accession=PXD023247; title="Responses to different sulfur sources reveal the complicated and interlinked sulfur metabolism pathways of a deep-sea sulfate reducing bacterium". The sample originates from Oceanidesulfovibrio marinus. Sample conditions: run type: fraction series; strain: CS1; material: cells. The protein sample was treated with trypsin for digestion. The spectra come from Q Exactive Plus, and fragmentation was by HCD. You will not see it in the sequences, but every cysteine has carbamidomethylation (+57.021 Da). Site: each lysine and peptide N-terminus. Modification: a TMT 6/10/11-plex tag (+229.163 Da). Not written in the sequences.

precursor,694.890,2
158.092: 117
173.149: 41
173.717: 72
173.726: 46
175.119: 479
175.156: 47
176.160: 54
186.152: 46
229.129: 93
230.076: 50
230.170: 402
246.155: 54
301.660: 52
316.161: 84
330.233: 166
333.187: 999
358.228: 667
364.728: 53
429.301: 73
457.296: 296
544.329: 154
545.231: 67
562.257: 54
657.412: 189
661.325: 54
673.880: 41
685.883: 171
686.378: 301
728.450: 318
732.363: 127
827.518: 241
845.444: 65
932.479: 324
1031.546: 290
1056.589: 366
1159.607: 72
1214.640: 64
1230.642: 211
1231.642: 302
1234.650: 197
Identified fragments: 333.187 is y(3); 358.228 is b(1); 175.119 is y(1); 230.170 is whole tag; 1056.589 is b(8); 932.479 is y(9); 728.450 is b(5); 686.378 is prec-NH3^2+; 457.296 is b(2); 1031.546 is y(10); 827.518 is b(6); 657.412 is b(4); 685.883 is prec-H2O^2+; 330.233 is a(1); 544.329 is b(3); 732.363 is y(7); 158.092 is y(1)-NH3; 229.129 is y(2)-NH3; 316.161 is y(3)-NH3; 429.301 is a(2); 545.231 is y(5)-NH3; 845.444 is y(8); 661.325 is y(6); 246.155 is y(2); 562.257 is y(5); 230.076 is int ND
Leading candidate: QVSLAVNDSAR
Assignment confidence: 0.99
Mods: only the fixed ones; Monoisotopic mass: 1387.7622 Da; Matched intensity: 83%; Bond coverage: 9 of 10